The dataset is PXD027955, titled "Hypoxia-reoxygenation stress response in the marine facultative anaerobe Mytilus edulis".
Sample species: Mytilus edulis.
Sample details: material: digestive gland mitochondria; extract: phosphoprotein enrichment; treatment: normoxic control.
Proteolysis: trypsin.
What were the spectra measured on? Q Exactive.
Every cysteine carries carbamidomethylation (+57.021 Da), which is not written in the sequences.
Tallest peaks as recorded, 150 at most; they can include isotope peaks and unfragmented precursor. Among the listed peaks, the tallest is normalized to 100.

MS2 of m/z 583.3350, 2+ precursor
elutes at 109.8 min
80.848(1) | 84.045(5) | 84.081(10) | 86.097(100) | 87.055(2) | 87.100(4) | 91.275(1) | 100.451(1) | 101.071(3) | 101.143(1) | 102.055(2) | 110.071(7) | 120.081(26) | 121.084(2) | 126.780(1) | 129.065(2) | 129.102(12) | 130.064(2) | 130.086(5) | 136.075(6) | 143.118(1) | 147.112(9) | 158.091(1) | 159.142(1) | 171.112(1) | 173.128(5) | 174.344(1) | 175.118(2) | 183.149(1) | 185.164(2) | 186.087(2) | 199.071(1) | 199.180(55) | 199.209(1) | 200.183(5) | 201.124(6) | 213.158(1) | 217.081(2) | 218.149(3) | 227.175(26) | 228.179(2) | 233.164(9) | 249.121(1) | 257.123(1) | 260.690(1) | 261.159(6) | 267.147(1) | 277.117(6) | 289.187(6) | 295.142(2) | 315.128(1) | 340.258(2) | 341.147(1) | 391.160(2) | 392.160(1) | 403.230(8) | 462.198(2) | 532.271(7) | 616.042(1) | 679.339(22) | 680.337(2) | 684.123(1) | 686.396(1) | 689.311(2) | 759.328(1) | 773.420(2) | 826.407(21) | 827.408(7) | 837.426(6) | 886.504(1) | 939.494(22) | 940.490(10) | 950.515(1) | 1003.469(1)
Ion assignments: y(1) +K at 147.112, y(2) +A at 218.149, y(3) +A at 289.187, y(4) +N at 403.230, y(5) +E at 532.271, y(6) +F at 679.339, y(7) +F at 826.407, y(8) +L at 939.494, b(2) +LI at 227.175, b(3) +L at 340.258, y(1)-18 at 129.102, y(1)-17 at 130.086, y(2)-17 at 201.124, a(2) at 199.180, internal NA-28 at 158.091, internal NA at 186.087, internal LF-28 at 233.164, internal FE-28 at 249.121, internal NAA at 257.123, internal LF at 261.159, internal FF-28 at 267.147, internal FE at 277.117, internal FF at 295.142, internal ENA at 315.128, internal FEN at 391.160, internal FENA at 462.198, imm E-18 at 84.045, imm K-17 at 84.081, imm L/I at 86.097, imm N at 87.055, imm E at 102.055, imm F at 120.081, imm L/I M+1 at 87.100, imm F M+1 at 121.084, a(2) M+1 at 200.183, b(2) M+1 at 228.179, internal FEN M+1 at 392.160, y(6) M+1 at 680.337, y(7) M+1 at 827.408, y(8) M+1 at 940.490
Proposed sequence: LILFFENAAK [99%]
Precursor mass error: +1.0 ppm
Intensity explained: 86%
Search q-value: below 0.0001
Taxon: Mytilus edulis
Residues whose order the peaks leave open: none